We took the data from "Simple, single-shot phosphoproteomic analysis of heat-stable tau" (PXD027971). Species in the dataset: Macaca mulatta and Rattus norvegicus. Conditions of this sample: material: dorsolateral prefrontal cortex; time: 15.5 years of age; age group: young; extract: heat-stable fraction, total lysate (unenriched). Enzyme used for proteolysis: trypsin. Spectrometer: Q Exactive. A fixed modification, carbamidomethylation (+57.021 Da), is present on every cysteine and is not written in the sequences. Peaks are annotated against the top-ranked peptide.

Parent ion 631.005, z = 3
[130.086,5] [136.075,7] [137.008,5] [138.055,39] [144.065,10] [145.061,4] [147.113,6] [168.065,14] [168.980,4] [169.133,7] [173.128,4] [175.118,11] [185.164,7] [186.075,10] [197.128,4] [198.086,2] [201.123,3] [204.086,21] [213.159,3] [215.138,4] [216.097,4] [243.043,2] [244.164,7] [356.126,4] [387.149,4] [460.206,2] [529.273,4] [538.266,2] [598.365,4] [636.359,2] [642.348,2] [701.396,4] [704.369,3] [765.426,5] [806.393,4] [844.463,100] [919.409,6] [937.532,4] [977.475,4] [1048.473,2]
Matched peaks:
y(1): 175.12
y(6): 598.37
y(9): 937.53
y(14)++: 701.40
y(16)++: 765.43
b(3): 216.10
b(11): 977.48
b(3)-H2O: 198.09
HexNAc fragment oxonium: 138.06
HexNAc fragment oxonium: 144.07
HexNAc-2H2O oxonium: 168.07
HexNAc-H2O oxonium: 186.08
HexNAc oxonium: 204.09
Y0++: 844.46
SG internal: 145.06
PV-CO internal: 169.13
PV internal: 197.13
Putative peptide: AS(O-HexNAc1)GAGGPPRPEIPVGAVR - 90%
Mods: O-linked sugar of composition HexNAc1 on S2
Molecular formula: C81H135N25O27
Theoretical neutral mass: 1889.9959 Da
Bonds covered: 7 of 17
Neutral mass: 1889.993 Da
Order taken from the database: A1-S2, G5-R9, P10-E11, P13-V17